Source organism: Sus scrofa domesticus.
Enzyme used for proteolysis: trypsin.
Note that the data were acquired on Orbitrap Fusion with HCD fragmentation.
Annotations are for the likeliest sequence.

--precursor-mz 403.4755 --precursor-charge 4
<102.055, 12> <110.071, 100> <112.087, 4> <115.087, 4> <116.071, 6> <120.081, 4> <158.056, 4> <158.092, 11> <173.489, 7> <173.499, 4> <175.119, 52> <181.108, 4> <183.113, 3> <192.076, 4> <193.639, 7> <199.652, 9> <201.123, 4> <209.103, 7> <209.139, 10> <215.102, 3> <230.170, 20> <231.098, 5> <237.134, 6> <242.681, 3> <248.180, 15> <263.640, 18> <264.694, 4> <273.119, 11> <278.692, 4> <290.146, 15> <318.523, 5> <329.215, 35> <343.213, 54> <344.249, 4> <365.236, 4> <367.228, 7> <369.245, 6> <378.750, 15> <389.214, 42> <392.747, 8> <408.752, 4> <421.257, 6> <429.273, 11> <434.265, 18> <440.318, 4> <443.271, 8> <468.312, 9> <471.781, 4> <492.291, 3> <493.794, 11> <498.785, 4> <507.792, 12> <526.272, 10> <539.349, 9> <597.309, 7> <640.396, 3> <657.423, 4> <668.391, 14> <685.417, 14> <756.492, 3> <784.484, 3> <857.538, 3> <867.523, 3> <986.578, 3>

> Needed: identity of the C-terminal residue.
That is arginine (R).

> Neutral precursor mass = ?
It is 1609.873 Da, since (m/z − 1.00728) × 4 gives that value.

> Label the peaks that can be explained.
175.12 is y1 +R; 290.15 is y2 +D; 389.21 is y3 +V; 526.27 is y4 +H; 263.64 is y4++; 597.31 is y5 +A; 193.64 is b1++ +[TMT6plex]-R; 278.69 is b3++ +VA; 685.42 is b4 +E; 343.21 is b4++; 784.48 is b5 +V; 392.75 is b5++; 443.27 is b6++ +T; 507.79 is b7++ +E; 158.09 is y1-NH3; 273.12 is y2-NH3; 468.31 is b2-NH3; 539.35 is b3-NH3; 668.39 is b4-NH3; 867.52 is b6-H2O; 434.27 is b6-H2O++; 498.79 is b7-H2O++; 657.42 is a4; 756.49 is a5; 181.11 is internal-AH-CO; 183.11 is internal-VT-H2O; 201.12 is internal-VT; 209.10 is internal-AH; 209.14 is internal-HV-CO; 215.10 is internal-VD; 231.10 is internal-TE; 237.13 is internal-HV; 102.06 is immonium E; 110.07 is immonium H; 112.09 is immonium R-NH3; 230.17 is whole tag

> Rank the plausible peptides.
[TMT6plex]-RVAEVTEAHVDR
ID confidence: 99%
Alternative assignments: none found

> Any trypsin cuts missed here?
The sequence shows 1: after R1.

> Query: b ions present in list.
b1, b3, b4, b5, b6 and b7.

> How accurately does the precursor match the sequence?
The m/z should be 403.4758 in theory, so the error is -0.6 ppm.